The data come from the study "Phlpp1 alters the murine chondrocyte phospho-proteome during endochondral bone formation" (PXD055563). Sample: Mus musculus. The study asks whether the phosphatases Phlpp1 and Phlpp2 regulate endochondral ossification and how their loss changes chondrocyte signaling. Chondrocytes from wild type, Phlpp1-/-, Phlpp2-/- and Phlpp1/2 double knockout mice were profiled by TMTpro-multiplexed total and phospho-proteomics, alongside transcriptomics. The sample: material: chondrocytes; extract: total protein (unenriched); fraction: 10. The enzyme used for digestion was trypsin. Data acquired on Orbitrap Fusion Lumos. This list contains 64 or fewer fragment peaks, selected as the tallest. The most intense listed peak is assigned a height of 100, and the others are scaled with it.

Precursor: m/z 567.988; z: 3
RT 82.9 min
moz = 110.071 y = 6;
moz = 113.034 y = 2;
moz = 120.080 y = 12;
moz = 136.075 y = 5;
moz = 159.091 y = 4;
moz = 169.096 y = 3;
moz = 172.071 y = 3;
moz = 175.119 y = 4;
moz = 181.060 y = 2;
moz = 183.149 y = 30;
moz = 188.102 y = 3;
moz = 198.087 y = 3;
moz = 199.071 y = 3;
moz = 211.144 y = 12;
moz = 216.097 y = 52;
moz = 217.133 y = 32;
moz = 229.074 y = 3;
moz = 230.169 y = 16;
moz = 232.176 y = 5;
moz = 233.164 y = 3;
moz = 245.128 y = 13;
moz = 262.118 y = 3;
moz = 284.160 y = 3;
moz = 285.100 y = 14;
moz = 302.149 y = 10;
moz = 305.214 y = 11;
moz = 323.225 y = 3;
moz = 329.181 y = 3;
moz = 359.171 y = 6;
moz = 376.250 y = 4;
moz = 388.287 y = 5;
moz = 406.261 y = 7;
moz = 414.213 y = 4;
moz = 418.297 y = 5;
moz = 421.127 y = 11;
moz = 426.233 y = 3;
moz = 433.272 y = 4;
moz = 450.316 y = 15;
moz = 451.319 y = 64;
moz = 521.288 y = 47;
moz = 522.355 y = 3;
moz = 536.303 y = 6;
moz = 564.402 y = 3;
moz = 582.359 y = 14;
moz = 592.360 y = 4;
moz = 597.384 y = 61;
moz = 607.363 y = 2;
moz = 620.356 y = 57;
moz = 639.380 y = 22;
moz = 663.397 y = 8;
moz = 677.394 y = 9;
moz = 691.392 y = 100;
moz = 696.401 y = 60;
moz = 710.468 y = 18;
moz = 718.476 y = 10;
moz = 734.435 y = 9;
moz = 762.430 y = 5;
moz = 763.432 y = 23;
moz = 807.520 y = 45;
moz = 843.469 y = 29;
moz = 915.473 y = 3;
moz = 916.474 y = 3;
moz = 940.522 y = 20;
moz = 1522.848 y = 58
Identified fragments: imm. F 120.080, int AP 169.096, int PF-CO 217.133, int PF 245.128, int FGG 262.118, int PFG 302.149, cleaved tag 305.214, int PFGG 359.171, b1 406.261, y1 451.319, b2 521.288, y2 582.359, a3 592.360, b3 620.356, y3 639.380, a4 663.397, b4 691.392, y4 696.401, a5 734.435, b5 762.430, y5 843.469, y6 940.522
Suggested sequence: [+304.2071]-TDVAAPFGGMK[+304.2071], very strong, 99%
Monoisotopic mass: 1700.9417 Da
Cleavages seen: 10 of 10
Source protein: Mitochondrial 10-formyltetrahydrofolate dehydrogenase (Aldh1l2, Q8K009)
Protein positions: 887-897
Observed mass: 1700.942 Da
Residues the ladder does not order: none